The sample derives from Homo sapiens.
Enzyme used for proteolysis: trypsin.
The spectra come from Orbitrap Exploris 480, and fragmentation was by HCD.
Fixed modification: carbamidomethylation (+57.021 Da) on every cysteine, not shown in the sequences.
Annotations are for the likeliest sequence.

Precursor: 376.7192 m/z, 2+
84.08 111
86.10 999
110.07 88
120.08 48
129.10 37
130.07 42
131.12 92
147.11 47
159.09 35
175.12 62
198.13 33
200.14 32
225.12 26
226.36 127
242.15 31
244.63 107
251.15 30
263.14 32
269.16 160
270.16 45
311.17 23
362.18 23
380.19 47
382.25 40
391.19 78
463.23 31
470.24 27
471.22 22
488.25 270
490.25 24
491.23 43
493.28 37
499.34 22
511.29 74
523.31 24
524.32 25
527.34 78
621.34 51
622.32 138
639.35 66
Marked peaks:
mz,ion
86.10,immonium L/I
110.07,immonium H
225.12,b(2)-18
242.15,GAL internal
251.15,y(2)-18
269.16,y(2)
311.17,b(6)(2+)
382.25,y(3)
621.34,b(6)
639.35,y(6)
Likeliest peptide: LEGALHL - 25% / LEGAIHL - 25% / something unlisted - 50%
Precursor neutral mass: 751.424 Da